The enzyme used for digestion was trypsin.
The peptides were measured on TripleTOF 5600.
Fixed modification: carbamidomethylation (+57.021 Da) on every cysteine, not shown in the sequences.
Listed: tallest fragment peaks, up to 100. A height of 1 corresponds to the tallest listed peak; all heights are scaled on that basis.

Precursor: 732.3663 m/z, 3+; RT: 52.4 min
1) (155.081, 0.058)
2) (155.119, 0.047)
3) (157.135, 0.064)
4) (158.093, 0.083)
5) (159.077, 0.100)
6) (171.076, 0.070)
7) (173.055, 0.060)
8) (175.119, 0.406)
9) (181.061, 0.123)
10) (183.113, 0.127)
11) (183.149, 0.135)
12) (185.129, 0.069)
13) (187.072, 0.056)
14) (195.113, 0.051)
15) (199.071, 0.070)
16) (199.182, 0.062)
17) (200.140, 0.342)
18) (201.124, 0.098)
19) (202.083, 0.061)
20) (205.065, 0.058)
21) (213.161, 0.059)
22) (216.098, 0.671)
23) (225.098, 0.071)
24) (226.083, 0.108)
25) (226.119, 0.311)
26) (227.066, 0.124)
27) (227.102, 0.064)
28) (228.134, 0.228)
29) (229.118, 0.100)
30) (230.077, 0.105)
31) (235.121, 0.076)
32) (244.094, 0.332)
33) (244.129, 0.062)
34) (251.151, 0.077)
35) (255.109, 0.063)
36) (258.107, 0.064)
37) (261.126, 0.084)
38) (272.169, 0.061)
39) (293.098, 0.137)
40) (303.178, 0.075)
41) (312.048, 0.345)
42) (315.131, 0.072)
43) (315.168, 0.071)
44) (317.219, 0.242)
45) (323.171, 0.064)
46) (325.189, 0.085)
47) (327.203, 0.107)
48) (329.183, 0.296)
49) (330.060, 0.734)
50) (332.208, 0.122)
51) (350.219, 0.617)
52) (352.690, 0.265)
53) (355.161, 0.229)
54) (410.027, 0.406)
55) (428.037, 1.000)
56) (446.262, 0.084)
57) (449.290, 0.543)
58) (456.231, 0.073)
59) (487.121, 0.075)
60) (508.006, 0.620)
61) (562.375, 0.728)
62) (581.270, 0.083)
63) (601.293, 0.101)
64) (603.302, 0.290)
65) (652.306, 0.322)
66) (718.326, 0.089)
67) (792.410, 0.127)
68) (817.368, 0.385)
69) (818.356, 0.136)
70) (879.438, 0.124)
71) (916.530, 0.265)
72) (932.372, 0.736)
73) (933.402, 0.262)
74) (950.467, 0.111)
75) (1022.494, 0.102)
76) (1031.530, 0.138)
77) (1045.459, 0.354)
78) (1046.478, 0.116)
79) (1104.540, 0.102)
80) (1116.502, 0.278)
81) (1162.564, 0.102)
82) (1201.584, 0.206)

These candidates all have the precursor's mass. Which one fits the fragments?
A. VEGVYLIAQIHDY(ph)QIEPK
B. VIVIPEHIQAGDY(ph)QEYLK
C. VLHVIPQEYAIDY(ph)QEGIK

Best fit: C
Matched b and y ions per candidate: 1 for A, 1 for B and 11 for C.

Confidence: 99%
Peak assignments:
213.161	b2
315.131	int QEG
317.219	y3
332.208	b3-H2O
350.219	b3
355.161	int PQE
446.262	y4
449.290	b4
487.121	int DY(ph)Q
562.375	b5
817.368	y13^2
916.530	b8
932.372	y7
1045.459	y8
1116.502	y9